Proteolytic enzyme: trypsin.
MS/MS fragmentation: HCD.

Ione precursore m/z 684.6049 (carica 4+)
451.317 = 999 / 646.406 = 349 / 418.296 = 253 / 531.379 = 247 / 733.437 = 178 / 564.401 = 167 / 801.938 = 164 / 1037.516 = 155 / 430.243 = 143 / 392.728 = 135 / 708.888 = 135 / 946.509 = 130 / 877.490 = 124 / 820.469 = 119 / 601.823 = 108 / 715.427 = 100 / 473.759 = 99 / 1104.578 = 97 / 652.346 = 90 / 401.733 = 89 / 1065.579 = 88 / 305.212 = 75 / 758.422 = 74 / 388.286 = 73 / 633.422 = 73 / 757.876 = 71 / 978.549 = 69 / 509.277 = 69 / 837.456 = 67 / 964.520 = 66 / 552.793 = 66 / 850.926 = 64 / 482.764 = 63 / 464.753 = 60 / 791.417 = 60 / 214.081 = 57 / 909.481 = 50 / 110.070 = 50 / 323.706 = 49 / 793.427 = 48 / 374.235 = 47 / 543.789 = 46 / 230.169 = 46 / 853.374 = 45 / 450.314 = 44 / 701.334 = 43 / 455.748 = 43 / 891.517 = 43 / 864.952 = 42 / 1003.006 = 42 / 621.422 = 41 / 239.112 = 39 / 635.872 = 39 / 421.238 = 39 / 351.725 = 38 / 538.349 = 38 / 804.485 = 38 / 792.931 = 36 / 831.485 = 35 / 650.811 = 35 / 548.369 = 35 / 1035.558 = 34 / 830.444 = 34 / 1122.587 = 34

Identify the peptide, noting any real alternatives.
1. [TMTpro]-LIDSSGSASVLTHSSSGNS[Phospho]LK[TMTpro] (confidence 0.98)

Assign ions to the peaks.
110.07 is immonium H; 239.11 is int(TH); 305.21 is intact tag; 374.24 is y4-98^2+; 418.30 is b1; 451.32 is y1; 531.38 is b2; 564.40 is y2; 601.82 is y9-98^2+; 633.42 is y3-98; 646.41 is b3; 650.81 is y9^2+; 652.35 is y10-98^2+; 701.33 is y10^2+; 708.89 is y11-98^2+; 715.43 is b4-18; 733.44 is b4; 757.88 is y11^2+; 758.42 is y12-98^2+; 801.94 is y13-98^2+; 804.49 is y5-98; 820.47 is b5; 830.44 is b14^2+; 837.46 is y14-98^2+; 850.93 is y13^2+; 864.95 is b15-18^2+; 877.49 is b6; 891.52 is y6-98; 909.48 is y16-98^2+; 946.51 is b7-18; 964.52 is b7; 978.55 is y7-98; 1003.01 is b18^2+; 1035.56 is b8; 1037.52 is b19-98^2+; 1065.58 is y8-98; 1104.58 is b9-18; 1122.59 is b9

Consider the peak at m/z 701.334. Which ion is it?
m/z 701.334 corresponds to y10^2+, i.e. the last 10 residues (THSSSGNSLK), charge 2+.